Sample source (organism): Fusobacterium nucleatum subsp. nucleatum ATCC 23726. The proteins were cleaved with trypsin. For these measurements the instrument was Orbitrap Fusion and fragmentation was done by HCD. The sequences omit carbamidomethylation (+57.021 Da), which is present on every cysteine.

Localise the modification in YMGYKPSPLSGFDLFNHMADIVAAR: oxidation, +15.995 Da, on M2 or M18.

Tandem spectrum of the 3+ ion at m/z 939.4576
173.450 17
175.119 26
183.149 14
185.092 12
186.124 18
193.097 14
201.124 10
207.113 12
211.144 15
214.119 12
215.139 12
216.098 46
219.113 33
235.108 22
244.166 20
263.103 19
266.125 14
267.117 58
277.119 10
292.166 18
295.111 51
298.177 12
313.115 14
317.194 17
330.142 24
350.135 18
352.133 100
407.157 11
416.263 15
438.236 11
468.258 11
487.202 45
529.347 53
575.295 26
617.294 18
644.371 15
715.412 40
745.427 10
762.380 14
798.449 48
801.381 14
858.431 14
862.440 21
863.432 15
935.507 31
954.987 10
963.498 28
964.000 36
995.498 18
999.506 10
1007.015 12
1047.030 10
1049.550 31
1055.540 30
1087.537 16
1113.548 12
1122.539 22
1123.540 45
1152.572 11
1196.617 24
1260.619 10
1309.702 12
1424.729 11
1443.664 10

With the modification on M18 there is a fit to b2 at 295.111, b3 at 352.133 and y8 at 862.440; with it on M2 there is not. The site is M18: YMGYKPSPLSGFDLFNHM[+15.9949]ADIVAAR.

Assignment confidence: 0.99
Fragment ions:
* 175.119 = y1
* 317.194 = y3
* 416.263 = y4
* 529.347 = y5
* 644.371 = y6
* 715.412 = y7
* 862.440 = y8
* 999.506 = y9
* 1113.548 = y10
* 1260.619 = y11
* 995.498 = y18²⁺
* 1087.537 = y20²⁺
* 295.111 = b2
* 352.133 = b3
* 1443.664 = b13
* 798.449 = y8-CH4SO
* 935.507 = y9-CH4SO
* 1049.550 = y10-CH4SO
* 1196.617 = y11-CH4SO
* 1309.702 = y12-CH4SO
* 1424.729 = y13-CH4SO
* 963.498 = y18-CH4SO²⁺
* 1055.540 = y20-CH4SO²⁺
* 267.117 = a2
* 298.177 = internal SPL
* 407.157 = internal SGFD
* 617.294 = internal PLSGFD
* 964.000 = y18-CH4SO²⁺+i